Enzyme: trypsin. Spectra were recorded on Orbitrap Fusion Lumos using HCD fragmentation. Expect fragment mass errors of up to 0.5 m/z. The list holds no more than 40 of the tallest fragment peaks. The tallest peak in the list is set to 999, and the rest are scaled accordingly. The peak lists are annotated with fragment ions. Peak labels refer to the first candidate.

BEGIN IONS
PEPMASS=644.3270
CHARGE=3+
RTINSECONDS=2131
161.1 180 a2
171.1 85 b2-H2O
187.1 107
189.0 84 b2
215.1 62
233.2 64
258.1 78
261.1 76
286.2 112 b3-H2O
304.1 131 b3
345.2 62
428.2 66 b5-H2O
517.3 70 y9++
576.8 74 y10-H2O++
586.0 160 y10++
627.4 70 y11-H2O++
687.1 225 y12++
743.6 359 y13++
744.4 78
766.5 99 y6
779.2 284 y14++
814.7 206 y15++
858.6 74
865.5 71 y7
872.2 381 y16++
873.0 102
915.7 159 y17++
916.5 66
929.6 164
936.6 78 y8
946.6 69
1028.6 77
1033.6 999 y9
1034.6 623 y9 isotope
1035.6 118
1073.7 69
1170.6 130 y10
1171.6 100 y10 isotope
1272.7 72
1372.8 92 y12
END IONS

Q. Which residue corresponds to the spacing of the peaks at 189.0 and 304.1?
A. The spacing comes out at 115.1. That corresponds to aspartate (D), residue mass 115.0.

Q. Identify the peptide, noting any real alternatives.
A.
- TSDAAITTHPAVFEAMIR, 99%

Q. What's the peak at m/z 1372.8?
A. m/z 1372.8 is y12: the last 12 residues (TTHPAVFEAMIR), charge 1+.

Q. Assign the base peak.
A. mz=1033.6; ion=y9; description=the last 9 residues (PAVFEAMIR), charge 1+